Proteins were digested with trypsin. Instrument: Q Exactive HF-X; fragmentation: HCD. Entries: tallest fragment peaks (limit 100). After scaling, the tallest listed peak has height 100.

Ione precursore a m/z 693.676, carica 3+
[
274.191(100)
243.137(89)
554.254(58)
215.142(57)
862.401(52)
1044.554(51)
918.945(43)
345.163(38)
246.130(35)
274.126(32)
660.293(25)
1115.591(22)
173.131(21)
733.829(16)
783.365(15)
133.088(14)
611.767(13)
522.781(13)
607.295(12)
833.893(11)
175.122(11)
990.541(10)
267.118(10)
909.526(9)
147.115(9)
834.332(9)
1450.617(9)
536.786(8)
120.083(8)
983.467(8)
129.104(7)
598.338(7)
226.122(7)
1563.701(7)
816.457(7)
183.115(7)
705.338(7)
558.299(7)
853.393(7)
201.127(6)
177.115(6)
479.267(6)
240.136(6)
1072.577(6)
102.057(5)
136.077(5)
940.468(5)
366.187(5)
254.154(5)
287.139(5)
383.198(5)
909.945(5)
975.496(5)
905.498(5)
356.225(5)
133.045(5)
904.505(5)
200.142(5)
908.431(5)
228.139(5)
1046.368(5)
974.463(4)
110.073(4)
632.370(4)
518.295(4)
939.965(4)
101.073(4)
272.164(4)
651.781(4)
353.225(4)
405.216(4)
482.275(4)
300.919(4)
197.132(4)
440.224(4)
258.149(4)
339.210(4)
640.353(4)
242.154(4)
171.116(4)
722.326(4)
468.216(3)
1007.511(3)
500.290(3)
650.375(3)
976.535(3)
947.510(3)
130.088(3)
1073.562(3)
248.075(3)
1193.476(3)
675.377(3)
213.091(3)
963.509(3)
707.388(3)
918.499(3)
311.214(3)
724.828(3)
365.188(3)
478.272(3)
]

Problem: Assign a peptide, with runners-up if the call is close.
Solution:
#1 IEIGTVFPN(deam)NRDDSMDVR: 0.98

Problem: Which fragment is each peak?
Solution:
mz,ion
175.122,y1+
274.191,y2+
607.295,y5+
722.326,y6+
554.254,y9++
611.767,y10++
660.293,y11++
733.829,y12++
783.365,y13++
833.893,y14++
862.401,y15++
918.945,y16++
983.467,y17++
243.137,b2+
356.225,b3+
651.781,y11-NH3++
724.828,y12-H2O++
853.393,y15-H2O++
909.945,y16-H2O++
974.463,y17-H2O++
215.142,a2+
171.116,int(IG)
173.131,int(TV-CO)
183.115,int(TV-H2O)
201.127,int(TV)
213.091,int(PN(deam))
240.136,int(GTV-H2O)
254.154,int(IGT-H2O)
258.149,int(GTV)
272.164,int(IGT)
405.216,int(GTVF)
102.057,Imm-E
120.083,Imm-F

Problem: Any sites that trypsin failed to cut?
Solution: Total missed: 1 (after R11).

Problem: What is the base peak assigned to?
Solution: The ion y2+ accounts for m/z 274.191: the last 2 residues (VR), charge 1+.

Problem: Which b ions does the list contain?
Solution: b2 and b3.